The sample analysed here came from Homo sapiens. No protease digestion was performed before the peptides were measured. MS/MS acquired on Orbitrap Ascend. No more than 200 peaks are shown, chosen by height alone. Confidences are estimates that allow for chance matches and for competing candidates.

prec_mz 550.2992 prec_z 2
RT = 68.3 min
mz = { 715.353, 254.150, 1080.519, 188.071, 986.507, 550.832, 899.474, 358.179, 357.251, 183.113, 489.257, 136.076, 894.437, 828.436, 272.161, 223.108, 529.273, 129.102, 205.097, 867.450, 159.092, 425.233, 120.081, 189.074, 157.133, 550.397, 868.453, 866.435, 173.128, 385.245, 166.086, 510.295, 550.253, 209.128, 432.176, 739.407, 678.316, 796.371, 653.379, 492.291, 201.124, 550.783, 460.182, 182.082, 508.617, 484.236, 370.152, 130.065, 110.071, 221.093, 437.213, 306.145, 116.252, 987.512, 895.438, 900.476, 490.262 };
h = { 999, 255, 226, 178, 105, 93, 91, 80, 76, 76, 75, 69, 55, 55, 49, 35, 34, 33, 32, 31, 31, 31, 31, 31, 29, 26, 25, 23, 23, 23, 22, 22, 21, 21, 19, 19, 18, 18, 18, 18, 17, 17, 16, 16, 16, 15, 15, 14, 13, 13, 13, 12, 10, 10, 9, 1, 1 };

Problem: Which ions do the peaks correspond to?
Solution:
205.097  y1 +W
489.257  y3 +QR
715.353  y5 +PE
358.179  y5 2+
828.436  y6 +I
899.474  y7 +A
986.507  y8 +S
201.124  b2 +IS
272.161  b3 +A
385.245  b4 +I
183.113  b2-H2O
254.150  b3-H2O
173.128  a2
357.251  a4
159.092  imm W
490.262  y3 isotope
900.476  y7 isotope
987.512  y8 isotope

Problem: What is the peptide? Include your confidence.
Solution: {"ISAIPEQRW": "99%"}